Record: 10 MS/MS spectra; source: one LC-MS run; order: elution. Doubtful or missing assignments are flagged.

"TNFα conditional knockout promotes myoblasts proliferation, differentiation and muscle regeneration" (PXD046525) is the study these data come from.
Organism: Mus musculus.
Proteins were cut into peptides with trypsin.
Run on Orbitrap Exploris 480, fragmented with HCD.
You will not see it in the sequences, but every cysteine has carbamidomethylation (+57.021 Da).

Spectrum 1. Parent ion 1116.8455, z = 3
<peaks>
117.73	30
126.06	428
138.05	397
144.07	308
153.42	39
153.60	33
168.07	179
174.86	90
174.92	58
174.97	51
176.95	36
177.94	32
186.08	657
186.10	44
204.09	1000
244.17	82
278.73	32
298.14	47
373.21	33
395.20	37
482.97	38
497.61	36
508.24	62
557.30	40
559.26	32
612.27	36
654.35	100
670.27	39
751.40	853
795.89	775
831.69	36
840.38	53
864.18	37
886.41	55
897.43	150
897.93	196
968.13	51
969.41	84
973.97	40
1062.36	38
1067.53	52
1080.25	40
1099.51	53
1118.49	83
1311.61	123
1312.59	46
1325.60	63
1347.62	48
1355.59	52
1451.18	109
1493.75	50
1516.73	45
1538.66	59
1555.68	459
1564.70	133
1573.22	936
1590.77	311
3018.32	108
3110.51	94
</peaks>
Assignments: y(2) +PK (244.17); y(3) +E (373.21); y(5) +PS (557.30); y(6) +P (654.35); y(7) +P (751.40); y(10) +TSQ (1067.53); y(12) +EE (1325.60); y(15) +PPA (1590.77); y(15)^2 (795.89); y(27)^2 (1451.18); b(6) (670.27); b(9) +GEL (969.41); b(12) +KEE (1355.59); b(14) +AE (1555.68); b(14)-NH3 (1538.66); HexNAc fragment (138.05); HexNAc fragment (144.07); HexNAc-2H2O (168.07); HexNAc-H2O (186.08); HexNAc (204.09); Y0^2 (1573.22); int(EPA) (298.14); int(PPPSE) (508.24)
Call: DEPAEQGELKEEAEPPAEETSQPPPSEPK, carrying O-linked sugar of composition HexNAc1 (+203.079 Da) at an undetermined site
Probability: 90%

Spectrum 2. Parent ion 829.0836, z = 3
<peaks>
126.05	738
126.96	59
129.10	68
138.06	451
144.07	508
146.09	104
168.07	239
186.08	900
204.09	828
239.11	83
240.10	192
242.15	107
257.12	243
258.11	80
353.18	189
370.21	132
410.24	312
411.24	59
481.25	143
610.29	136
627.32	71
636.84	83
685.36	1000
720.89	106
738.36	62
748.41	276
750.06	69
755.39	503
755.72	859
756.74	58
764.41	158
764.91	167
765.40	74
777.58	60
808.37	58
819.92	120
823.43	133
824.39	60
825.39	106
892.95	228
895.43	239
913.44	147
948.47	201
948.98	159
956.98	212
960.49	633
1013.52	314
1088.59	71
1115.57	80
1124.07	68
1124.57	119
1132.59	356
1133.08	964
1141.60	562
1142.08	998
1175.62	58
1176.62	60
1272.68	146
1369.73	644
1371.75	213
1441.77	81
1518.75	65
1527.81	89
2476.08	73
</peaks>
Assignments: y(6) (748.41); y(8) +PD (960.49); y(9) +K (1088.59); y(10) +S (1175.62); y(11) +P (1272.68); y(11)^2 (636.84); y(12) +P (1369.73); y(12)^2 (685.36); y(13)^2 +A (720.89); y(14) +S (1527.81); y(14)^2 (764.41); y(16)^2 +EQ (892.95); y(17)^2 +Q (956.98); y(18)^2 +L (1013.52); b(2) +QQ (257.12); b(3) +L (370.21); b(5) +QE (627.32); b(8) +QSA (913.44); y(15)-NH3^2 (819.92); y(17)-NH3^2 (948.47); b(2)-H2O (239.11); b(2)-NH3 (240.10); b(3)-NH3 (353.18); b(4)-NH3 (481.25); b(5)-NH3 (610.29); b(7)-H2O (824.39); b(7)-NH3 (825.39); b(8)-H2O (895.43); HexNAc fragment (138.06); HexNAc fragment (144.07); HexNAc-2H2O (168.07); HexNAc-H2O (186.08); HexNAc (204.09); Y0^2 (1141.60); int(QL) (242.15); int(QE) (258.11); int(PPSK) (410.24); y(14)^2 isotope (764.91); y(10) isotope (1176.62)
Call: QQLQEQSAPPSKPDGQLQFR + O-linked sugar of composition HexNAc1 (+203.079 Da) (site open)
Probability: 90%

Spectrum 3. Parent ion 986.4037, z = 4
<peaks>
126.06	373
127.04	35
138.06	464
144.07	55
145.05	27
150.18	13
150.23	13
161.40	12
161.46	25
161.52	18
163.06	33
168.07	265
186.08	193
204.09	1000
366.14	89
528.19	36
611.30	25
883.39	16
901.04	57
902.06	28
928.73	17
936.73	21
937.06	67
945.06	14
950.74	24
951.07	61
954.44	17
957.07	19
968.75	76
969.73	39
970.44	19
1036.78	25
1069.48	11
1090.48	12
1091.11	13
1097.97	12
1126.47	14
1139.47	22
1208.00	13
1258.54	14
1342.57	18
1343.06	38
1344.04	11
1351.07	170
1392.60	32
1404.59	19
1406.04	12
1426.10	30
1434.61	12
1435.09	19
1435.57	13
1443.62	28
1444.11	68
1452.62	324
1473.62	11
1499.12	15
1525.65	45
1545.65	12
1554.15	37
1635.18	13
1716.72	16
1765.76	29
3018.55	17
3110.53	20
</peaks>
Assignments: y(5) (611.30); y(8) +VED (954.44); y(9) +D (1069.48); y(15) (1765.76); y(15)^2 (883.39); y(18)^2 +HYE (1097.97); y(19)^2 +G (1126.47); y(20)^2 +Y (1208.00); y(21)^2 +T (1258.54); b(10) (1090.48); HexNAc fragment (138.06); HexNAc fragment (144.07); HexNAc-2H2O (168.07); HexNAc-H2O (186.08); HexNAc (204.09); HexHexNAc (366.14); Hex2HexNAc (528.19); Y0^3 (901.04); Y1^3 (968.75); Y0^2 (1351.07); Y1^2 (1452.62); Y1+Fuc^2 (1525.65); Y2^2 (1554.15); Y3^2 (1635.18)
Call: N[Glycan:HexNAc3Hex3Fuc1]ATYGHYEPGEEFHDVEDAETYK
Probability: 90%

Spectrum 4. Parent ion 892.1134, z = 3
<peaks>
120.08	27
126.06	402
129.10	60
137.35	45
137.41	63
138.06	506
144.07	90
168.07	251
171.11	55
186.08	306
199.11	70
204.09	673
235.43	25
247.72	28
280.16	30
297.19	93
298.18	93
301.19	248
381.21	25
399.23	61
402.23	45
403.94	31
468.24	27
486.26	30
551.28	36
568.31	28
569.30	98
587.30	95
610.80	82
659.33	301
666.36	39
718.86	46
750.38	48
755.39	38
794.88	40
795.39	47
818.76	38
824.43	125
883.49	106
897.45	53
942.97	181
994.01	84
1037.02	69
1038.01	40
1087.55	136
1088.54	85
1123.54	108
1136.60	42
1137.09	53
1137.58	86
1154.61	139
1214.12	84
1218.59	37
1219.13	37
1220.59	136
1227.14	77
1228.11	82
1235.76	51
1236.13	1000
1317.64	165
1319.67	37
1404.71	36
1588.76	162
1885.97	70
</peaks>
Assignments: y(3) +PGK (301.19); y(4) +T (402.23); y(7) +SFN (750.38); y(8) +F (897.45); y(10) +PE (1123.54); y(11) +P (1220.59); y(11)^2 (610.80); y(12) +P (1317.64); y(12)^2 (659.33); y(15) +PSS (1588.76); y(15)^2 (794.88); y(18)^2 +PAK (942.97); y(20)^2 +ST (1037.02); y(21)^2 +T (1087.55); y(22)^2 +V (1137.09); b(2) +TP (199.11); b(3) +V (298.18); b(4) +T (399.23); b(5) +S (486.26); b(6) +T (587.30); b(8) +PA (755.39); b(9) +K (883.49); b(12) +PSS (1154.61); y(1)-H2O (129.10); b(3)-H2O (280.16); b(4)-H2O (381.21); b(5)-H2O (468.24); b(6)-H2O (569.30); b(12)-H2O (1136.60); b(12)-NH3 (1137.58); a(2) (171.11); HexNAc fragment (138.06); HexNAc fragment (144.07); HexNAc-2H2O (168.07); HexNAc-H2O (186.08); HexNAc (204.09); Y0^3 (824.43); Y0^2 (1236.13); int(PAK) (297.19); int(PAKPSS) (568.31); immonium F (120.08); y(15)^2 isotope (795.39)
Call: TPVTSTPAKPSSPPPEFSFNTPGK with O-linked sugar of composition HexNAc1 (+203.079 Da); the site is not settled
Probability: 90%

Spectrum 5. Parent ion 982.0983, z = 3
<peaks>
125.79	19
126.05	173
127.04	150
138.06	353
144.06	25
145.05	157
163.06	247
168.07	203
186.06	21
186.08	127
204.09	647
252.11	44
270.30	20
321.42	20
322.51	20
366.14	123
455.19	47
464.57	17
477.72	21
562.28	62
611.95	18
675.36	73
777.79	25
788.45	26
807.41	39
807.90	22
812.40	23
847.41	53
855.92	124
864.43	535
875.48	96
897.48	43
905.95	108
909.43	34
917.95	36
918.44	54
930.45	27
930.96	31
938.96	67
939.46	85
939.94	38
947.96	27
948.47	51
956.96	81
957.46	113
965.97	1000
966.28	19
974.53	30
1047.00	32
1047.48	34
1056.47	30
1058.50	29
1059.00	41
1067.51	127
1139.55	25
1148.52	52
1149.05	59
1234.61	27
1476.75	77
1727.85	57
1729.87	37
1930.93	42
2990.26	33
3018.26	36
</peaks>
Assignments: y(4) (562.28); y(5) +I (675.36); y(6) +I (788.45); y(7) +S (875.48); y(13) (1476.75); y(14)^2 +H (807.41); b(2) +NH (252.11); HexNAc fragment (138.06); HexNAc fragment (144.06); HexNAc-2H2O (168.07); HexNAc-H2O (186.08); HexNAc (204.09); HexHexNAc (366.14); Y0^2 (864.43); Y1^2 (965.97); Y2^2 (1067.51); Y3^2 (1148.52); Y0 (1727.85); Y1 (1930.93)
Call: N[Glycan:HexNAc2Hex5]HSNSDVVSIICNLR
Probability: 90%

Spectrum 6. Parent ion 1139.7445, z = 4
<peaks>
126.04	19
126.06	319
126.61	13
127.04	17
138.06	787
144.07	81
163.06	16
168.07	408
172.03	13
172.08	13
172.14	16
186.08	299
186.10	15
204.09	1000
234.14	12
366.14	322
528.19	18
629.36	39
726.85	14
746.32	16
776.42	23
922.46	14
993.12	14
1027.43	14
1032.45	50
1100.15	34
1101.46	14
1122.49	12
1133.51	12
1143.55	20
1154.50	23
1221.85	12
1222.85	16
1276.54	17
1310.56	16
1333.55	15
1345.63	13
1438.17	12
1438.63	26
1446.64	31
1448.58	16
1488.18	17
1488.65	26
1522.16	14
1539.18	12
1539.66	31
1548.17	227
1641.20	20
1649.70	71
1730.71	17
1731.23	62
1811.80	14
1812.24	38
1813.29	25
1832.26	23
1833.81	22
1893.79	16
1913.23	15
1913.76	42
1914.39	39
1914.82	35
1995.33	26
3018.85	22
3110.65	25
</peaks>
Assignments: y(2) +SK (234.14); y(6) (629.36); y(7) +F (776.42); y(12) (1345.63); b(6) (746.32); b(15)-NH3 (1833.81); HexNAc fragment (138.06); HexNAc fragment (144.07); HexNAc-2H2O (168.07); HexNAc-H2O (186.08); HexNAc (204.09); HexHexNAc (366.14); Hex2HexNAc (528.19); Y2^3 (1100.15); Y0^2 (1446.64); Y4^2 (1811.80)
Call: YSVQHMYFTYN[Glycan:HexNAc5Hex4]LSDTEHFPNAISK
Probability: 90%

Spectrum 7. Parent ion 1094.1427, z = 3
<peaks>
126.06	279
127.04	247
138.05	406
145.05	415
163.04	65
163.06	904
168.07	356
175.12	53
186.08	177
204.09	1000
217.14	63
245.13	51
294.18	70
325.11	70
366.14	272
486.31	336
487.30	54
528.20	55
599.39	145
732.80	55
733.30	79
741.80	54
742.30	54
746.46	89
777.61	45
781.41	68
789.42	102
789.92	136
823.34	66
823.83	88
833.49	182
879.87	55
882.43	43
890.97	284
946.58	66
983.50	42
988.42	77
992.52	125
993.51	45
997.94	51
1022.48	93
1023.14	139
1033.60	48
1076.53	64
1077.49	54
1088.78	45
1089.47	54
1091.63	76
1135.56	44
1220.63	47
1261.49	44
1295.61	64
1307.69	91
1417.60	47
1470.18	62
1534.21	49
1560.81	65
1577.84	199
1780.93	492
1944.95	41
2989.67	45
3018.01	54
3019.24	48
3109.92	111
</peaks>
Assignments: y(1) +R (175.12); y(4) +PTL (486.31); y(5) +L (599.39); y(6) +F (746.46); y(7) +S (833.49); y(8) +L (946.58); y(9) +S (1033.60); b(2) +MI (245.13); a(2) (217.14); HexNAc fragment (138.05); HexNAc-2H2O (168.07); HexNAc-H2O (186.08); HexNAc (204.09); HexHexNAc (366.14); Hex2HexNAc (528.20); Y0^2 (789.42); Y1^2 (890.97); Y0 (1577.84); Y1 (1780.93); Y0^2 isotope (789.92)
Call: MIEN[Glycan:HexNAc2Hex8]GSLSFLPTLR
Probability: 90%

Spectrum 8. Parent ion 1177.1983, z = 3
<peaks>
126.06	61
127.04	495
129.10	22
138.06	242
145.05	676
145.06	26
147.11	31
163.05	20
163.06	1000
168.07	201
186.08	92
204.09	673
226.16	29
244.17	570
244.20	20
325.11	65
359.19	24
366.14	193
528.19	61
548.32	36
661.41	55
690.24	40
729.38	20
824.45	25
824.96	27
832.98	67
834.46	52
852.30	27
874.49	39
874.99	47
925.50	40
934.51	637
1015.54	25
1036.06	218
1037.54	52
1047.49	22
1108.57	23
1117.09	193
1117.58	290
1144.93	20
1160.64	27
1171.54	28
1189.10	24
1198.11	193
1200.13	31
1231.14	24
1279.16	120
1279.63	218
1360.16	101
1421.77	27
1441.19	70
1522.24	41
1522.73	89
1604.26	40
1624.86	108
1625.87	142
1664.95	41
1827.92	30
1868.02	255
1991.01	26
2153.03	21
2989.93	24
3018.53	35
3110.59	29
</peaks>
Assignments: y(1) +K (147.11); y(2) +P (244.17); y(3) +D (359.19); b(5) (548.32); b(6) +I (661.41); b(13) (1421.77); y(1)-H2O (129.10); y(2)-H2O (226.16); HexNAc fragment (138.06); HexNAc-2H2O (168.07); HexNAc-H2O (186.08); HexNAc (204.09); HexHexNAc (366.14); Hex2HexNAc (528.19); Y0^2 (832.98); Y1^2 (934.51); Y2^2 (1036.06); Y3^2 (1117.09); Y4^2 (1198.11); Y0 (1664.95); Y1 (1868.02)
Call: LSPIHIALN[Glycan:HexNAc2Hex9]FSLDPK
Probability: 90%

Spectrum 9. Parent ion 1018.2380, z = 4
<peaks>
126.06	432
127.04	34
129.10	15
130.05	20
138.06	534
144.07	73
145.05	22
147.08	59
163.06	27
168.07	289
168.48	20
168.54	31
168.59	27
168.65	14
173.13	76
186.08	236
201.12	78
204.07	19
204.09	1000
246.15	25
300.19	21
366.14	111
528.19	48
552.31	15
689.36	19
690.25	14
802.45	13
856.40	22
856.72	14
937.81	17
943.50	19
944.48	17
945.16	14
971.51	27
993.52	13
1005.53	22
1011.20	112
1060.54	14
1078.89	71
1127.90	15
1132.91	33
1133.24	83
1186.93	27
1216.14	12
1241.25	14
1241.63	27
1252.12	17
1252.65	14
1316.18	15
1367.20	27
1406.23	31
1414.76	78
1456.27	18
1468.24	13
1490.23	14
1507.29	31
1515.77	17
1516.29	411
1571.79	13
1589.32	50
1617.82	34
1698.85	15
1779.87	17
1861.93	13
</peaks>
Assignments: y(4) (552.31); y(5) +H (689.36); y(6) +L (802.45); b(2) +TV (201.12); b(3) +V (300.19); y(1)-H2O (129.10); a(2) (173.13); HexNAc fragment (138.06); HexNAc fragment (144.07); HexNAc-2H2O (168.07); HexNAc-H2O (186.08); HexNAc (204.09); HexHexNAc (366.14); Hex2HexNAc (528.19); Y0^3 (943.50); Y1^3 (1011.20); Y2^3 (1078.89); Y3^3 (1132.91); Y4^3 (1186.93); Y0^2 (1414.76); Y1^2 (1516.29); Y1+Fuc^2 (1589.32); Y2^2 (1617.82); Y3^2 (1698.85); Y4^2 (1779.87); Y3^3 isotope (1133.24)
Call: TVVTEAGNLLKDN[Glycan:HexNAc3Hex3Fuc1]ATQEEILHYLEK
Probability: 90%

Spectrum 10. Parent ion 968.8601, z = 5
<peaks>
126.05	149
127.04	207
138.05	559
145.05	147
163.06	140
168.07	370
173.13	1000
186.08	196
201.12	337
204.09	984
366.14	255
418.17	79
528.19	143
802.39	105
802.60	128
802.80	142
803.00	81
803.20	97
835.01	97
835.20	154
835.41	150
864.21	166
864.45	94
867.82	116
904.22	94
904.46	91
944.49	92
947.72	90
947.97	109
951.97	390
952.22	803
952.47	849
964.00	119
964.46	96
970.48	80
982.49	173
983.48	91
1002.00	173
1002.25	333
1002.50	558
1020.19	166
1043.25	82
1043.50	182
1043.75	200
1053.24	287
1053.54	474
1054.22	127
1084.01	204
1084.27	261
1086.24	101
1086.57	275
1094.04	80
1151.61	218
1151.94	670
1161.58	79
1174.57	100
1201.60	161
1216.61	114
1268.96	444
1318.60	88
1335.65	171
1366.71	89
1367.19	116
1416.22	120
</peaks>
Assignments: nothing assigned
Call: unidentified